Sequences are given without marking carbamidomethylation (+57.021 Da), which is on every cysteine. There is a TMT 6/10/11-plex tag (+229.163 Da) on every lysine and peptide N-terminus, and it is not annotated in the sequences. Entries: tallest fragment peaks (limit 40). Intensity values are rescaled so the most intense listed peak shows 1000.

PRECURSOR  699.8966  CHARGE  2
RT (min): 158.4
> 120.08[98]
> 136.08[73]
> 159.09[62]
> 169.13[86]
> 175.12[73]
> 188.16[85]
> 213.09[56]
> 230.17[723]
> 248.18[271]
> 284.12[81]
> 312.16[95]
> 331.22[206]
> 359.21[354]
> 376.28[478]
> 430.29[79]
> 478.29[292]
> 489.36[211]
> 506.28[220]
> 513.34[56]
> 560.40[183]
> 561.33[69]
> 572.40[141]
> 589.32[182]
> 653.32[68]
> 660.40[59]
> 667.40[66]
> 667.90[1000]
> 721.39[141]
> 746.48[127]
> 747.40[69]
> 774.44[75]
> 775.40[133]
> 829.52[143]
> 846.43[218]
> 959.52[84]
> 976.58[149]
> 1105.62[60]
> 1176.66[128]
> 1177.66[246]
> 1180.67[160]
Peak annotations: {"376.28": "y1 +K", "489.36": "y2 +L", "560.40": "y3 +A", "746.48": "y4 +W", "359.21": "b1 +E", "506.28": "b2 +F", "653.32": "b3 +M[Oxidation]", "829.52": "y5-CH4SO", "976.58": "y6-CH4SO", "589.32": "b3-CH4SO", "775.40": "b4-CH4SO", "846.43": "b5-CH4SO", "959.52": "b6-CH4SO", "331.22": "a1", "478.29": "a2", "667.90": "precursor-CH4SO 2+", "120.08": "F immonium", "159.09": "W immonium", "230.17": "whole tag"}
Candidate sequences: {"EFM[Oxidation]WALK": "99%"}
Modified residues: oxidation on M3 | Calculated mass: 1397.7783 Da | Intensity explained: 69% | Bond coverage: 6 of 6 | Source protein: Myotrophin (MTPN, P58546) | Position in protein: 5-11 | Residues whose order the peaks leave open: none

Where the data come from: The biological material was derived from Homo sapiens. Sample details: material: lung tissue; clinical group: never-smoker lung adenocarcinoma without EGFR or ALK alteration; extract: tryptic peptides, high-pH reversed-phase fraction, global proteome; fraction: 22. The proteins had been digested by trypsin. Fragment spectra were generated by HCD and measured on Q Exactive.